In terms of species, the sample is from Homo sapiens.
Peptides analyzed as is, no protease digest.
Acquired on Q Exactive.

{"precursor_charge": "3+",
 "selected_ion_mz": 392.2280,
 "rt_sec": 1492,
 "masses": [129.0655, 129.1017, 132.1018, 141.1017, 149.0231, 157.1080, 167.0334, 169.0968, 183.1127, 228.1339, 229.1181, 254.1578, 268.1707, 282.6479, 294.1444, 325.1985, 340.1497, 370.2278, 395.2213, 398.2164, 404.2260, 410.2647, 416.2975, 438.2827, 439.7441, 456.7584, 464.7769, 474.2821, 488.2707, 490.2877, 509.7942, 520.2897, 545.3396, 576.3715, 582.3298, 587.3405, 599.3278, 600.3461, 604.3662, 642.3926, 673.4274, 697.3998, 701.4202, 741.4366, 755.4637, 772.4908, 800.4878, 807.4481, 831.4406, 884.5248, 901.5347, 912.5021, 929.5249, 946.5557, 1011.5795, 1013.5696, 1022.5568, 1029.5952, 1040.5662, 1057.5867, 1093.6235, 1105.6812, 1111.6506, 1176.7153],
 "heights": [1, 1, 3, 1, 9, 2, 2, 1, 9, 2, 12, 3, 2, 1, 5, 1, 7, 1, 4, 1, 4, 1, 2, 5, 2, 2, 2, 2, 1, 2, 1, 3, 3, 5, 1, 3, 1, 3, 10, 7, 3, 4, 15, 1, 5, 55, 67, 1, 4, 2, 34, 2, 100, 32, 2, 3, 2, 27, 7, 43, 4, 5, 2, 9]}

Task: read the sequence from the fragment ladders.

Precursor record: m/z 392.2280 | charge 3+ | neutral mass 1173.662 Da.

b series, N-terminal residue first, counted from a proton (1.007):
b2 254.1578: +253.1505 = possibly P + R
b3 410.2647: +156.1069 = R
b5 604.3662: +194.1015 = a gap consistent with P + P
b6 701.4202: +97.0540 = P
b7 800.4878: +99.0676 = V
b8 929.5249: +129.0371 = E
b9 1057.5867: +128.0618 = Q
Beyond the last b ion, up to the whole peptide (MH+, less water): 99.07 = V

Reading, N- to C-terminus: {253.1505}R{194.1015}PVEQV (unresolved stretches are given as masses).

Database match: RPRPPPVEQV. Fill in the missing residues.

253.1505 Da is RP, whose residues add up to 253.154.
194.1015 Da is PP, whose residues add up to 194.106.
Its calculated mass is 1173.662 Da, and the precursor gives 1173.662.

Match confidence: secure, 99%
Fragment ions: 228.13 (y2-18), 229.12 (y2-17), 254.16 (b2), 410.26 (b3), 456.76 (b8-17^2+), 490.29 (b4-17), 509.79 (y9^2+), 520.29 (b9-18^2+), 576.37 (a5), 587.34 (b5-17), 604.37 (b5), 673.43 (a6), 701.42 (b6), 772.49 (a7), 800.49 (b7), 901.53 (a8), 912.50 (b8-17), 929.52 (b8), 1029.60 (a9), 1040.57 (b9-17), 1057.59 (b9)